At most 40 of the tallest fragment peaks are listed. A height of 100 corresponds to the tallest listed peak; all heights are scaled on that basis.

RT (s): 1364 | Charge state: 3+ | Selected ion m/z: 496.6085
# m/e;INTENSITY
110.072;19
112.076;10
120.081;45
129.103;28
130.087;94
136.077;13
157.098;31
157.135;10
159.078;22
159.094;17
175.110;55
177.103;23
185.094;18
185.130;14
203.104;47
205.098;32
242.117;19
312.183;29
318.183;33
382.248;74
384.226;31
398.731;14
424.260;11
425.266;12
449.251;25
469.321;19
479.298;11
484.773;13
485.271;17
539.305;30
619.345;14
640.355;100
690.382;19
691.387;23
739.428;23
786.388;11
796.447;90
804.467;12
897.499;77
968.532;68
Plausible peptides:
1) TTGFLATGVTNIHR 99%
Elemental formula: C65H106N20O20 | Calculated monoisotopic mass: 1486.7892 Da | Precursor error: +9.7 ppm | Share of listed intensity explained: 70% | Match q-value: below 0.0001 | Stretches of unproven order: G3-L5, H13-R14
Annotated peaks: 640.355 [y5] | 796.447 [y7] | 897.499 [y8] | 968.532 [y9] | 175.110 [a2] | 203.104 [b2] | 120.081 [immonium F] | 318.183 [int. GFL] | 205.098 [int. GF] | 157.098 [int. GV] | 539.305 [y4] | 312.183 [y2] | 129.103 [int. GV-CO] | 449.251 [y8++] | 739.428 [y6] | 177.103 [int. GF-CO] | 159.078 [int. TG] | 242.117 [b3-H2O] | 110.072 [immonium H] | 185.094 [b2-H2O] | 185.130 [int. LA] | 398.731 [y7++] | 484.773 [y9++] | 425.266 [y3] | 157.135 [int. LA-CO]

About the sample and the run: The digest was prepared with trypsin. Spectra were acquired by HCD fragmentation; the instrument was Orbitrap Exploris 480.